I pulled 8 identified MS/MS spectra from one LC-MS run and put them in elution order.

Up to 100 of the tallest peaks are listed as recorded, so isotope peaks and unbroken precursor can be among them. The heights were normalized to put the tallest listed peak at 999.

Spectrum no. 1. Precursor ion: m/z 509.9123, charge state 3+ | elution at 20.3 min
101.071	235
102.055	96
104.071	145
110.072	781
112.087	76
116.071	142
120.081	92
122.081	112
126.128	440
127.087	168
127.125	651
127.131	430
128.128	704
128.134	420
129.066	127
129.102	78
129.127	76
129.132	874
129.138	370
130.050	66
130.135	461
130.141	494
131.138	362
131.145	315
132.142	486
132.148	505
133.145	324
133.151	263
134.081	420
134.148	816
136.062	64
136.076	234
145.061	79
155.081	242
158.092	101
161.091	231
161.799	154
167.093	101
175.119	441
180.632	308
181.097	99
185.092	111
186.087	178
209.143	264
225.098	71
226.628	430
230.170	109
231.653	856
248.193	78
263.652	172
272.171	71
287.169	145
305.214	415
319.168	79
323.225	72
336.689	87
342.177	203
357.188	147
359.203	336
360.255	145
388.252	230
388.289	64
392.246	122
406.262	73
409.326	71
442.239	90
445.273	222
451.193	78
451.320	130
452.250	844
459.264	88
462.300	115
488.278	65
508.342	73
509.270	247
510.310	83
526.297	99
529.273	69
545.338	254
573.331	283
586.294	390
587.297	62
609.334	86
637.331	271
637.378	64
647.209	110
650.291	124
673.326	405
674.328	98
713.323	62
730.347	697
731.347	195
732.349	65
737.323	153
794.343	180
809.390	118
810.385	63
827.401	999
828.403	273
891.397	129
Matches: {"(tmtpro)-M(ox)GQPGSGSM(ox)PSR": "high"}
Monoisotopic mass: 1526.7142 Da
Bonds covered: 7 of 11
Protein: Ataxin-2 (ATXN2, Q99700)
Location: 516-527
Taxon: Homo sapiens
Precursor neutral mass: 1526.715 Da
Order taken from the database: G2-Q3, G7-M9, P10-S11
Explained peaks: 101.071 imm Q, 112.087 imm R-NH3, 126.128 tag reporter, 127.125 tag reporter, 127.131 tag reporter, 128.128 tag reporter, 128.134 tag reporter, 129.127 tag reporter, 129.132 tag reporter, 129.138 tag reporter, 130.135 tag reporter, 130.141 tag reporter, 131.138 tag reporter, 131.145 tag reporter, 132.142 tag reporter, 132.148 tag reporter, 133.145 tag reporter, 133.151 tag reporter, 134.148 tag reporter, 158.092 y1-NH3+, 175.119 y1+, 305.214 tag ion, 342.177 y3-NH3+, 359.203 y3+, 442.239 y4-CH4SO+, 445.273 b2-CH4SO+, 452.250 b1+, 529.273 y5-CH4SO+, 573.331 b3-CH4SO+, 586.294 y6-CH4SO+, 587.297 y6-CH4SO+ M+1, 609.334 a3+, 637.331 b3+, 650.291 y6+, 673.326 y7-CH4SO+, 674.328 y7-CH4SO+ M+1, 730.347 y8-CH4SO+, 731.347 y8-CH4SO+ M+1, 732.349 y8-CH4SO+ M+2, 737.323 y7+, 794.343 y8+, 827.401 y9-CH4SO+, 828.403 y9-CH4SO+ M+1, 891.397 y9+

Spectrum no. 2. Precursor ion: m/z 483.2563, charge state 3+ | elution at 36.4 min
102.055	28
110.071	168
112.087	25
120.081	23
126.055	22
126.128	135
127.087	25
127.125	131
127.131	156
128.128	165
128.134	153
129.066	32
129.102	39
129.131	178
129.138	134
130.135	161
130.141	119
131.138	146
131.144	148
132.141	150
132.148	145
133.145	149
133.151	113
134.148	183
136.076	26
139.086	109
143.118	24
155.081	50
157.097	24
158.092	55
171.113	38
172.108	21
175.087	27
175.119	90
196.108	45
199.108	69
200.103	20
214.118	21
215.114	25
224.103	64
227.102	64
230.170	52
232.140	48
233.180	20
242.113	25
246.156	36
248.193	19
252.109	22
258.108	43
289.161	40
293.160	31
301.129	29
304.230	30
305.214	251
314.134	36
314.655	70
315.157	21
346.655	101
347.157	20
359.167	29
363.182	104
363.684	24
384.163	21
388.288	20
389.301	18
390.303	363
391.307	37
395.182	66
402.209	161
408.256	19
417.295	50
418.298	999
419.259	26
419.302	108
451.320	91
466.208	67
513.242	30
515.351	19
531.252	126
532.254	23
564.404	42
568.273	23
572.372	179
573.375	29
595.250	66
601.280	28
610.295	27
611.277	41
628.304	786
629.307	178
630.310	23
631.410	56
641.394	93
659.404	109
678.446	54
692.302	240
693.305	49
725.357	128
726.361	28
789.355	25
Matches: {"(tmtpro)-IPGSPPESM(ox)GR": "high"}
Monoisotopic mass: 1446.7462 Da
Bonds covered: 9 of 10
Protein: Rab GDP dissociation inhibitor beta (GDI2, P50395)
Location: 58-68
Taxon: Homo sapiens
Precursor neutral mass: 1446.747 Da
Order taken from the database: S8-M9
Explained peaks: 102.055 imm E, 112.087 imm R-NH3, 126.128 tag reporter, 127.087 int PG-CO, 127.125 tag reporter, 127.131 tag reporter, 128.128 tag reporter, 128.134 tag reporter, 129.131 tag reporter, 129.138 tag reporter, 130.135 tag reporter, 130.141 tag reporter, 131.138 tag reporter, 131.144 tag reporter, 132.141 tag reporter, 132.148 tag reporter, 133.145 tag reporter, 133.151 tag reporter, 134.148 tag reporter, 155.081 int PG, 158.092 y1-NH3+, 175.119 y1+, 199.108 int PE-CO, 215.114 y2-NH3+, 224.103 int PGS-H2O, 227.102 int PE, 232.140 y2+, 242.113 int PGS, 305.214 tag ion, 314.134 int PES, 314.655 y6-CH4SO++, 315.157 y6-CH4SO++ M+1, 346.655 y6++, 347.157 y6++ M+1, 363.182 y7-CH4SO++, 363.684 y7-CH4SO++ M+1, 390.303 a1+, 391.307 a1+ M+1, 395.182 y7++, 402.209 y4-CH4SO+, 418.298 b1+, 419.302 b1+ M+1, 466.208 y4+, 515.351 b2+, 531.252 y5-CH4SO+, 532.254 y5-CH4SO+ M+1, 572.372 b3+, 573.375 b3+ M+1, 595.250 y5+, 628.304 y6-CH4SO+, 629.307 y6-CH4SO+ M+1, 630.310 y6-CH4SO+ M+2, 631.410 a4+, 641.394 b4-H2O+, 659.404 b4+, 692.302 y6+, 693.305 y6+ M+1, 725.357 y7-CH4SO+, 726.361 y7-CH4SO+ M+1, 789.355 y7+

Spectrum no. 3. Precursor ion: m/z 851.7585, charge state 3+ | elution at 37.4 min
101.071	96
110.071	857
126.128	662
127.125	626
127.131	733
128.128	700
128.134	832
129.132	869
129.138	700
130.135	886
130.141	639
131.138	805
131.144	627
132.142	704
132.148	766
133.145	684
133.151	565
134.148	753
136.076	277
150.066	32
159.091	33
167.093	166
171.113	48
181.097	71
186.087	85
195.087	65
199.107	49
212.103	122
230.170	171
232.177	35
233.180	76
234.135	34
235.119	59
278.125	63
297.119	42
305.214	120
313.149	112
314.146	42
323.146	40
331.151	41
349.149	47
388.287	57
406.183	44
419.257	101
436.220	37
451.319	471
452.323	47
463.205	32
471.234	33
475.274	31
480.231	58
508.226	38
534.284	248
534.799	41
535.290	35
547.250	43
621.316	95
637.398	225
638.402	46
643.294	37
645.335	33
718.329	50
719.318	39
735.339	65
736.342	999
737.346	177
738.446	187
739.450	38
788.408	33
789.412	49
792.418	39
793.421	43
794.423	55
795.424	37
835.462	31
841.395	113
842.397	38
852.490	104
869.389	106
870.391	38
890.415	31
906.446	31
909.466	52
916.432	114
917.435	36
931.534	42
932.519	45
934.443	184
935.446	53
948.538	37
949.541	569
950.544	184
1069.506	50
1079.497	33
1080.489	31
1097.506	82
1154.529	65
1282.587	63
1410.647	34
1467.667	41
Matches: {"(tmtpro)-NDSDPTYGQQGHPNTWK(tmtpro)": "high"}
Monoisotopic mass: 2552.2541 Da
Bonds covered: 14 of 16
Protein: Lipoma-preferred partner (LPP, Q93052)
Location: 311-327
Taxon: Homo sapiens
Precursor neutral mass: 2552.254 Da
Order taken from the database: P5-T6, P13-N14
Explained peaks: 101.071 imm Q, 110.071 imm H, 126.128 tag reporter, 127.125 tag reporter, 127.131 tag reporter, 128.128 tag reporter, 128.134 tag reporter, 129.132 tag reporter, 129.138 tag reporter, 130.135 tag reporter, 130.141 tag reporter, 131.138 tag reporter, 131.144 tag reporter, 132.142 tag reporter, 132.148 tag reporter, 133.145 tag reporter, 133.151 tag reporter, 134.148 tag reporter, 136.076 imm Y, 159.091 imm W, 167.093 int GH-CO, 171.113 int PT-CO, 181.097 int PT-H2O, 186.087 int GQ, 195.087 int GH, 199.107 int PT, 212.103 int PN, 235.119 int HP, 305.214 tag ion, 313.149 int PNT, 314.146 int GQQ, 323.146 int QGH, 349.149 int YGQ, 406.183 int GHPN, 419.257 b1+, 451.319 y1+, 452.323 y1+ M+1, 475.274 y5++, 534.284 b2+, 534.799 y6-H2O++, 535.290 b2+ M+1, 547.250 int PTYGQ, 621.316 b3+, 637.398 y2+, 638.402 y2+ M+1, 718.329 b4-H2O+, 719.318 b4-NH3+, 736.342 b4+, 737.346 b4+ M+1, 738.446 y3+, 739.450 y3+ M+1, 835.462 y4-NH3+, 906.446 a6+, 909.466 y13++, 916.432 b6-H2O+, 917.435 b6-H2O+ M+1, 931.534 y5-H2O+, 932.519 y5-NH3+, 934.443 b6+, 935.446 b6+ M+1, 949.541 y5+, 950.544 y5+ M+1, 1069.506 a7+, 1079.497 b7-H2O+, 1097.506 b7+, 1154.529 b8+, 1282.587 b9+, 1410.647 b10+, 1467.667 b11+

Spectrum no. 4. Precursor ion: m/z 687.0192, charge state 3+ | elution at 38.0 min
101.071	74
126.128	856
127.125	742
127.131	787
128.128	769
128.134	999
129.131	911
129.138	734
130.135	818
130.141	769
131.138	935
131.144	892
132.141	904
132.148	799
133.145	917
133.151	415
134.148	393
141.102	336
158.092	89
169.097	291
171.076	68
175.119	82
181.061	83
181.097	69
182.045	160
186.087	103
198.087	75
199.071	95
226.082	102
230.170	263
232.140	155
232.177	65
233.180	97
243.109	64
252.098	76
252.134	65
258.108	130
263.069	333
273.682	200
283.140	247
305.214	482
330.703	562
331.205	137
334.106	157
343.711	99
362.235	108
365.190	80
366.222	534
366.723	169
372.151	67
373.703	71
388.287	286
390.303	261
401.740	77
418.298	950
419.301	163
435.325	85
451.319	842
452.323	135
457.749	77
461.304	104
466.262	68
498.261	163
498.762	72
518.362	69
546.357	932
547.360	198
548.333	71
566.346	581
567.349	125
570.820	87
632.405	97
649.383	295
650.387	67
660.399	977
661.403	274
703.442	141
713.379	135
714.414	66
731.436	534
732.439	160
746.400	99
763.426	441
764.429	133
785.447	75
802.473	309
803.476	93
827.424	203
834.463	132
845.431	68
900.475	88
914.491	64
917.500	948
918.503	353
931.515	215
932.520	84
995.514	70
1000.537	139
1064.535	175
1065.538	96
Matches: {"(tmtpro)-LQNAADM(ox)PANM(ox)DK(tmtpro)": "high"}
Monoisotopic mass: 2058.0371 Da
Bonds covered: 11 of 12
Protein: Cytosolic purine 5'-nucleotidase (NT5C2, P49902)
Location: 9-21
Taxon: Homo sapiens
Precursor neutral mass: 2058.036 Da
Order taken from the database: P8-A9
Explained peaks: 101.071 imm Q, 126.128 tag reporter, 127.125 tag reporter, 127.131 tag reporter, 128.128 tag reporter, 128.134 tag reporter, 129.131 tag reporter, 129.138 tag reporter, 130.135 tag reporter, 130.141 tag reporter, 131.138 tag reporter, 131.144 tag reporter, 132.141 tag reporter, 132.148 tag reporter, 133.145 tag reporter, 133.151 tag reporter, 134.148 tag reporter, 141.102 int PA-CO, 158.092 int NA-CO, 169.097 int PA, 186.087 int NA, 243.109 int QN, 258.108 int AAD, 263.069 int DM(ox), 283.140 int PAN, 305.214 tag ion, 334.106 int ADM(ox), 372.151 int NAAD, 390.303 a1+, 418.298 b1+, 419.301 b1+ M+1, 451.319 y1+, 452.323 y1+ M+1, 466.262 y6-CH4SO++, 498.261 y6++, 498.762 y6++ M+1, 518.362 a2+, 546.357 b2+, 547.360 b2+ M+1, 548.333 y2-H2O+, 566.346 y2+, 567.349 y2+ M+1, 632.405 a3+, 649.383 y3-CH4SO+, 650.387 y3-CH4SO+ M+1, 660.399 b3+, 661.403 b3+ M+1, 703.442 a4+, 713.379 y3+, 714.414 b4-NH3+, 731.436 b4+, 732.439 b4+ M+1, 763.426 y4-CH4SO+, 764.429 y4-CH4SO+ M+1, 785.447 b5-NH3+, 802.473 b5+, 803.476 b5+ M+1, 827.424 y4+, 834.463 y5-CH4SO+, 900.475 b6-NH3+, 917.500 b6+, 918.503 b6+ M+1, 931.515 y6-CH4SO+, 932.520 y6-CH4SO+ M+1, 995.514 y6+, 1000.537 b7-CH4SO+, 1064.535 b7+, 1065.538 b7+ M+1

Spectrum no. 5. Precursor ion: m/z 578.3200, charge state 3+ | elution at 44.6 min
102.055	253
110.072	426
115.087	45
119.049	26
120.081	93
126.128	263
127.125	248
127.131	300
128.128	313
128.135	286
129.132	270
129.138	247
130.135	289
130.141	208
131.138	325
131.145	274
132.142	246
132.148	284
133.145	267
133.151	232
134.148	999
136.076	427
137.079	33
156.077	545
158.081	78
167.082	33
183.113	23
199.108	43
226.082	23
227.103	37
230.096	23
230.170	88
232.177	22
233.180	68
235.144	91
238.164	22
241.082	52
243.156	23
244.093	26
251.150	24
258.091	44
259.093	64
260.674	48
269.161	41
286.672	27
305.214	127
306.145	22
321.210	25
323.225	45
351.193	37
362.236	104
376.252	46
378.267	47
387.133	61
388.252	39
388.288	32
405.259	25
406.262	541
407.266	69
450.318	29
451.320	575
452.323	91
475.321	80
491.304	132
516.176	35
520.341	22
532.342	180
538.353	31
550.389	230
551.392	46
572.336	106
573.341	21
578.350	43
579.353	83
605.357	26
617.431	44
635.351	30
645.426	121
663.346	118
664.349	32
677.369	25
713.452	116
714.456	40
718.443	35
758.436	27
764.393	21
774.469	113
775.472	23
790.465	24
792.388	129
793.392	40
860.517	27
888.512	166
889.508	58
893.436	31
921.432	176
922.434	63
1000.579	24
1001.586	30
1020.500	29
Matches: {"(tmtpro)-TPC(cam)EEVYVK(tmtpro)": "high"}
Monoisotopic mass: 1731.9363 Da
Bonds covered: 7 of 8
Protein: Filamin-C (FLNC, Q14315)
Location: 2677-2685
Taxon: Homo sapiens
Precursor neutral mass: 1731.938 Da
Order taken from the database: P2-C3
Explained peaks: 102.055 imm E, 126.128 tag reporter, 127.125 tag reporter, 127.131 tag reporter, 128.128 tag reporter, 128.135 tag reporter, 129.132 tag reporter, 129.138 tag reporter, 130.135 tag reporter, 130.141 tag reporter, 131.138 tag reporter, 131.145 tag reporter, 132.142 tag reporter, 132.148 tag reporter, 133.145 tag reporter, 133.151 tag reporter, 134.148 tag reporter, 136.076 imm Y, 137.079 imm Y M+1, 305.214 tag ion, 378.267 a1+, 387.133 int PC(cam)E, 406.262 b1+, 407.266 b1+ M+1, 451.320 y1+, 452.323 y1+ M+1, 475.321 a2+, 516.176 int PC(cam)EE, 550.389 y2+, 551.392 y2+ M+1, 635.351 a3+, 663.346 b3+, 664.349 b3+ M+1, 713.452 y3+, 714.456 y3+ M+1, 764.393 a4+, 792.388 b4+, 793.392 b4+ M+1, 893.436 a5+, 921.432 b5+, 922.434 b5+ M+1, 1020.500 b6+

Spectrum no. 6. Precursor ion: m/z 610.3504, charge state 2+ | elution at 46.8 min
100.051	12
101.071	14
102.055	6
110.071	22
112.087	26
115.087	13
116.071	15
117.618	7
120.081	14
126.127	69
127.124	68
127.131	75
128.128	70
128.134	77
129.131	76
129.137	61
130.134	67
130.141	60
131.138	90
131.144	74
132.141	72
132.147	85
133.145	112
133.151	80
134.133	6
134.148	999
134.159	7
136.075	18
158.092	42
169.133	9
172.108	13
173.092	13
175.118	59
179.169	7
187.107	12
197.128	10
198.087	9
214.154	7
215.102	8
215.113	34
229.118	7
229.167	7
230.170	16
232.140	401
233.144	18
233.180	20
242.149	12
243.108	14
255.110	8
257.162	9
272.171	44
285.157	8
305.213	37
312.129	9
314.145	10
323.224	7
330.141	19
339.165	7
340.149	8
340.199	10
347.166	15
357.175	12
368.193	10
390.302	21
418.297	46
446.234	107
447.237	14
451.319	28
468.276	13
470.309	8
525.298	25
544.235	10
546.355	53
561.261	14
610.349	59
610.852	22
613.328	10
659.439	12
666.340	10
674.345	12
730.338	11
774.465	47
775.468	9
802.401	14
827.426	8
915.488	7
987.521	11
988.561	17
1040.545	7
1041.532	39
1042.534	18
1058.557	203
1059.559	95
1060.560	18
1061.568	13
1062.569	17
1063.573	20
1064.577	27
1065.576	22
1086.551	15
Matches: {"(tmtpro)-LQIDVDGR": "high"}
Monoisotopic mass: 1218.6893 Da
Bonds covered: 7 of 7
Protein: RNA cytosine C(5)-methyltransferase NSUN2 (NSUN2, Q08J23)
Location: 249-256
Taxon: Homo sapiens
Precursor neutral mass: 1218.686 Da
Order taken from the database: none
Explained peaks: 101.071 imm Q, 112.087 imm R-NH3, 126.127 tag reporter, 127.124 tag reporter, 127.131 tag reporter, 128.128 tag reporter, 128.134 tag reporter, 129.131 tag reporter, 129.137 tag reporter, 130.134 tag reporter, 130.141 tag reporter, 131.138 tag reporter, 131.144 tag reporter, 132.141 tag reporter, 132.147 tag reporter, 133.145 tag reporter, 133.151 tag reporter, 134.148 tag reporter, 134.159 tag reporter, 158.092 y1-NH3+, 175.118 y1+, 187.107 int DV-CO, 214.154 int QI-CO, 215.102 int DV, 215.113 y2-NH3+, 229.118 int ID, 232.140 y2+, 233.144 y2+ M+1, 242.149 int QI, 305.213 tag ion, 330.141 y3-NH3+, 347.166 y3+, 357.175 int QID, 390.302 a1+, 418.297 b1+, 446.234 y4+, 447.237 y4+ M+1, 544.235 y5-NH3+, 546.355 b2+, 561.261 y5+, 610.349 precursor++, 610.852 precursor++ M+1, 659.439 b3+, 674.345 y6+, 774.465 b4+, 775.468 b4+ M+1, 802.401 y7+, 988.561 b6+

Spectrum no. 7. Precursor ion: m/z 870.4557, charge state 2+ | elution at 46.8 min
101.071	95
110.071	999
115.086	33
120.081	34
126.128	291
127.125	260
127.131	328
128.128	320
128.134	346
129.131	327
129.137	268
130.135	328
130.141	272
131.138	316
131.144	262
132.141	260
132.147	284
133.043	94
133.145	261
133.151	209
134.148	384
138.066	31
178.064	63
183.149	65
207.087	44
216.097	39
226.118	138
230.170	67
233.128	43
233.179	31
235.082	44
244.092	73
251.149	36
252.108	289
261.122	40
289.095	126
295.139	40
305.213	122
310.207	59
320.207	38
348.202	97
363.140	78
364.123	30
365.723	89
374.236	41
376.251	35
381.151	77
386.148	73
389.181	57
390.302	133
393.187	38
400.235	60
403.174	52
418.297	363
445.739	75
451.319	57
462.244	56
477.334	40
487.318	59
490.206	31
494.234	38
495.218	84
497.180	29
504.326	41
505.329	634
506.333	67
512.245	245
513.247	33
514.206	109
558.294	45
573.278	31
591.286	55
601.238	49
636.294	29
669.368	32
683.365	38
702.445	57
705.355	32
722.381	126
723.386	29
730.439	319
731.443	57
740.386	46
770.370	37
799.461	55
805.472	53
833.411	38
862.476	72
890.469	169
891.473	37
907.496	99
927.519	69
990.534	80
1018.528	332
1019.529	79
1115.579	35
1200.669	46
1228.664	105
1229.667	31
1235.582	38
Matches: {"(tmtpro)-LSPQC(cam)QPLHNEL": "high"}
Monoisotopic mass: 1738.8997 Da
Bonds covered: 9 of 11
Protein: N-sulphoglucosamine sulphohydrolase (SGSH, P51688)
Location: 491-502
Taxon: Homo sapiens
Precursor neutral mass: 1738.897 Da
Order taken from the database: P3-Q4, E11-L12
Explained peaks: 101.071 imm Q, 110.071 imm H, 126.128 tag reporter, 127.125 tag reporter, 127.131 tag reporter, 128.128 tag reporter, 128.134 tag reporter, 129.131 tag reporter, 129.137 tag reporter, 130.135 tag reporter, 130.141 tag reporter, 131.138 tag reporter, 131.144 tag reporter, 132.141 tag reporter, 132.147 tag reporter, 133.043 imm C(cam), 133.145 tag reporter, 133.151 tag reporter, 134.148 tag reporter, 216.097 int NE-CO, 226.118 int PQ, 244.092 int NE, 251.149 int LH, 252.108 int HN, 289.095 int QC(cam), 305.213 tag ion, 348.202 int PLH, 363.140 int HNE-H2O, 381.151 int HNE, 386.148 int PQC(cam), 390.302 a1+, 418.297 b1+, 462.244 int PLHN, 477.334 a2+, 487.318 b2-H2O+, 494.234 y4-H2O+, 495.218 y4-NH3+, 505.329 b2+, 506.333 b2+ M+1, 512.245 y4+, 513.247 y4+ M+1, 514.206 int PQC(cam)Q, 591.286 int PLHNE, 683.365 b9++, 702.445 a4+, 705.355 y6-NH3+, 722.381 y6+, 723.386 y6+ M+1, 730.439 b4+, 731.443 b4+ M+1, 740.386 b10++, 833.411 y7-NH3+, 862.476 a5+, 890.469 b5+, 891.473 b5+ M+1, 990.534 a6+, 1018.528 b6+, 1019.529 b6+ M+1, 1115.579 b7+, 1200.669 a8+, 1228.664 b8+, 1229.667 b8+ M+1, 1235.582 y10+

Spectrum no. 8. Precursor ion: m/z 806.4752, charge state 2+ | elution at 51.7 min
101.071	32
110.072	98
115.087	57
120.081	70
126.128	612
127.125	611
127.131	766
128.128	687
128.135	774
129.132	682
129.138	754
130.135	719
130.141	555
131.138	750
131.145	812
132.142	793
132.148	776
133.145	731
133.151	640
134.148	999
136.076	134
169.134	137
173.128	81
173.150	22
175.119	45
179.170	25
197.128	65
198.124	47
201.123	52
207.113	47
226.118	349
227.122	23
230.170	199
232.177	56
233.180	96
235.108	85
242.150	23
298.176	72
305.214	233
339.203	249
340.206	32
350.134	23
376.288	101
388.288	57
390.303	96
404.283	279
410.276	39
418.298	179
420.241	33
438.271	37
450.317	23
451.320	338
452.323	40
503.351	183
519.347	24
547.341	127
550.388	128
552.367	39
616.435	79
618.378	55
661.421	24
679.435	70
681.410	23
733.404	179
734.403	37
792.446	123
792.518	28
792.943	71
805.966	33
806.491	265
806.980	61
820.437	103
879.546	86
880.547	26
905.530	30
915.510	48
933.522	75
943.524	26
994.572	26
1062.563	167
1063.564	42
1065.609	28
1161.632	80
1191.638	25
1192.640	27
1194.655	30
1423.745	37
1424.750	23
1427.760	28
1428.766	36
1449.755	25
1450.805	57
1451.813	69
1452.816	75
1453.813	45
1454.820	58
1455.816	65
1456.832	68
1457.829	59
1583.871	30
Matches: {"(tmtpro)-LEADSLEVK(tmtpro)": "high"}
Monoisotopic mass: 1610.9376 Da
Bonds covered: 8 of 8
Protein: Early endosome antigen 1 (EEA1, Q15075)
Location: 735-743
Taxon: Homo sapiens
Precursor neutral mass: 1610.936 Da
Order taken from the database: none
Explained peaks: 126.128 tag reporter, 127.125 tag reporter, 127.131 tag reporter, 128.128 tag reporter, 128.135 tag reporter, 129.132 tag reporter, 129.138 tag reporter, 130.135 tag reporter, 130.141 tag reporter, 131.138 tag reporter, 131.145 tag reporter, 132.142 tag reporter, 132.148 tag reporter, 133.145 tag reporter, 133.151 tag reporter, 134.148 tag reporter, 305.214 tag ion, 390.303 a1+, 418.298 b1+, 451.320 y1+, 452.323 y1+ M+1, 519.347 a2+, 547.341 b2+, 550.388 y2+, 618.378 b3+, 661.421 y3-H2O+, 679.435 y3+, 733.404 b4+, 734.403 b4+ M+1, 792.446 a5+, 792.518 y4+, 820.437 b5+, 879.546 y5+, 880.547 y5+ M+1, 905.530 a6+, 915.510 b6-H2O+, 933.522 b6+, 994.572 y6+, 1062.563 b7+, 1063.564 b7+ M+1, 1065.609 y7+, 1161.632 b8+, 1194.655 y8+

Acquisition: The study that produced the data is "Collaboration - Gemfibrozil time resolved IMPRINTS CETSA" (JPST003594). Sample from Homo sapiens. Sample details: strain: PC3; fraction: 7. Digestion was done with trypsin. Spectra from Q Exactive, fragmentation method HCD.